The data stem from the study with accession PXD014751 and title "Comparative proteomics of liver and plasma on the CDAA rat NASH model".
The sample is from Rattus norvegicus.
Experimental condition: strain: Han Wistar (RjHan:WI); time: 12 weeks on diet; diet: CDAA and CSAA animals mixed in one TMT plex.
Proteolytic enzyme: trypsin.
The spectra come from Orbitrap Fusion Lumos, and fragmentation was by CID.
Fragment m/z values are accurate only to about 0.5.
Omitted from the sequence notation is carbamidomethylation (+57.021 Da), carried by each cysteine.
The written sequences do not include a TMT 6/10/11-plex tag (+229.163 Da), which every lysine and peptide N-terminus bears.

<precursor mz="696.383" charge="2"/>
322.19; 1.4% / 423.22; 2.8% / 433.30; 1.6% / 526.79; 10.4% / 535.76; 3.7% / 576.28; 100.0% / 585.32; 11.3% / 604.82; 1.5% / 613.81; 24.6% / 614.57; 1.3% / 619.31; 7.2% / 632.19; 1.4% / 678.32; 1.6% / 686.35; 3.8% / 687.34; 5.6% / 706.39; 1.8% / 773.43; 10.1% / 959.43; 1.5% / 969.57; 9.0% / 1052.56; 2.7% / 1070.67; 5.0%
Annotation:
| m/z | ion |
|---|---|
| 322.19 | y3 +VGF |
| 423.22 | y4 +T |
| 619.31 | y6 +PV |
| 706.39 | y7 +S |
| 686.35 | b4 |
| 773.43 | b5 +S |
| 969.57 | b7 +PV |
| 1070.67 | b8 +T |
| 1052.56 | b8-H2O |
| 687.34 | precursor-H2O 2+ |
Proposed peptide: DIDLSPVTVGF, 90%
PTMs: only the fixed ones
Formula: C61[13C]4H103N12[15N]O20
Matched intensity: 24%
Backbone bonds with an ion: 4 of 10
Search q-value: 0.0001
Precursor neutral mass: 1390.751 Da
Specificity: one end was not made by the enzyme
Order not fixed by the main ion series: D1-L4, P6-V7, V9-F11